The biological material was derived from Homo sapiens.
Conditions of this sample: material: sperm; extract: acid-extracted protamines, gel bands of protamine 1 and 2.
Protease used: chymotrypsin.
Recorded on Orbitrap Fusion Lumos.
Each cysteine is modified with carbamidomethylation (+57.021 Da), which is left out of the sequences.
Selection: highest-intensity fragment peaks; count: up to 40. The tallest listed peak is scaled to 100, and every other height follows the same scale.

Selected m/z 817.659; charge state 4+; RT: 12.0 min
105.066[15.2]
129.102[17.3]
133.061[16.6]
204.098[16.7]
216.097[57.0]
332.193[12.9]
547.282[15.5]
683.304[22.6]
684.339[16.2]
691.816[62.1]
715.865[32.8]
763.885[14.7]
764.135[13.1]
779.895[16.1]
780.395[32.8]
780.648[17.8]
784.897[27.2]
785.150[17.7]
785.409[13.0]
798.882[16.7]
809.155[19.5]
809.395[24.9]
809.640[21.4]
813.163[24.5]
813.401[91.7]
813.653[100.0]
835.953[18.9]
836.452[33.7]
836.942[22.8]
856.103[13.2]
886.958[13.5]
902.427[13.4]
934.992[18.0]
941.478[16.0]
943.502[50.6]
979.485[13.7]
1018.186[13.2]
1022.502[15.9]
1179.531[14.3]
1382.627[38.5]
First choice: SQTEEKAQGKSQKQITIPSQEQEHSQKAN
Assignment confidence: 0.99
Theoretical neutral mass: 3266.6127 Da
Share of listed intensity explained: 50%
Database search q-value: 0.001
From protein: Semenogelin-1 (SEMG1, P04279)
Position in protein: 316-344
Observed mass: 3266.607 Da
Peaks accounted for:
105.066[15.2] "n/a"
129.102[17.3] "n/a"
133.061[16.6] "y1"
204.098[16.7] "y2"
216.097[57.0] "b2"
332.193[12.9] "y3"
547.282[15.5] "y5"
683.304[22.6] "y12-17^2"
684.339[16.2] "y6"
691.816[62.1] "y12^2"
715.865[32.8] "b13^2"
763.885[14.7] "y27^4"
764.135[13.1] "y27^4 isotope"
779.895[16.1] "b14^2"
780.395[32.8] "n/a"
780.648[17.8] "n/a"
784.897[27.2] "n/a"
785.150[17.7] "n/a"
785.409[13.0] "n/a"
798.882[16.7] "y14^2"
809.155[19.5] "n/a"
809.395[24.9] "n/a"
809.640[21.4] "n/a"
813.163[24.5] "precursor-18^4"
813.401[91.7] "n/a"
813.653[100.0] "n/a"
835.953[18.9] "n/a"
836.452[33.7] "n/a"
836.942[22.8] "n/a"
856.103[13.2] "n/a"
886.958[13.5] "b16^2"
902.427[13.4] "b8"
934.992[18.0] "b17-17^2"
941.478[16.0] "y25^3"
943.502[50.6] "b17^2"
979.485[13.7] "b26^3"
1018.186[13.2] "y27^3"
1022.502[15.9] "n/a"
1179.531[14.3] "n/a"
1382.627[38.5] "y12"